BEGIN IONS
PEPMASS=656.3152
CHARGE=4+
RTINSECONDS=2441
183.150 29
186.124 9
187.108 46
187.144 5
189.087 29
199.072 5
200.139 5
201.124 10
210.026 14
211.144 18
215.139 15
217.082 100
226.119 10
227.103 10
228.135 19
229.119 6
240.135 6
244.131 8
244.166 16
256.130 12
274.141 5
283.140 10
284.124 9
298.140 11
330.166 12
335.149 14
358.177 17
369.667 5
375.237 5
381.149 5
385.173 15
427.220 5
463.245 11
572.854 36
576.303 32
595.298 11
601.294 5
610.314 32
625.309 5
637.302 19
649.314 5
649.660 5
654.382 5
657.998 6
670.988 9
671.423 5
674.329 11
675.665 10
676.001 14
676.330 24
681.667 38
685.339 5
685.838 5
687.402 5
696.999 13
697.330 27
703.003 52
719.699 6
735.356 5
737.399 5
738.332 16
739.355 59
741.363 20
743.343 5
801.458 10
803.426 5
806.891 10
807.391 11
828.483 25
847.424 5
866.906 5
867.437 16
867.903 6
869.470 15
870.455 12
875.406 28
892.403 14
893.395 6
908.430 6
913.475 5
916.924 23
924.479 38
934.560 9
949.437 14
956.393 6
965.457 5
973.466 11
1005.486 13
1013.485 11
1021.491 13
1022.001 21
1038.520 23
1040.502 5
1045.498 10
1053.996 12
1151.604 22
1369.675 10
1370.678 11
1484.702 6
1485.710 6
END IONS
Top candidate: SVSELPIM[+15.9949]HQDW[+31.9898]LNGKEFKC[+57.0215]R, 0.90
Theoretical neutral mass: 2621.2366 Da
Explained intensity: 40%
Bonds covered: 15 of 20
Precursor neutral mass: 2621.232 Da
Residues whose order the peaks leave open: S1-V2, E4-L5, I7-M8, G15-K16, C20-R21
Ions assigned: 187.108: b2+, 256.130: b3-H2O+, 274.141: b3+, 330.166: internal-SEL, 335.149: y2+, 385.173: b4-H2O+, 427.220: internal-SELP, 463.245: y3+, 576.303: y9++, 610.314: y4+, 676.330: y10-H2O++, 685.339: y10++, 685.838: y10++ isotope, 703.003: y16+++, 739.355: y5+, 806.891: y12++, 807.391: y12++ isotope, 866.906: y13-NH3++, 875.406: y13++, 924.479: y7+, 973.466: y15-CH4SO++, 1005.486: y15++, 1021.491: y8-NH3+, 1022.001: y16-CH4SO++, 1038.520: y8+, 1045.498: y16-NH3++, 1053.996: y16++, 1151.604: y9+, 1369.675: y10+, 1370.678: y10+ isotope, 1484.702: y11+, 1485.710: y11+ isotope

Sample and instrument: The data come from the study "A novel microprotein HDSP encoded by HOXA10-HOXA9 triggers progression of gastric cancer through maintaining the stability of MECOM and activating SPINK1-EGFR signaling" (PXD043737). The material is from Homo sapiens. Protease used: trypsin. Tandem mass spectra were obtained on Q Exactive HF by means of HCD fragmentation.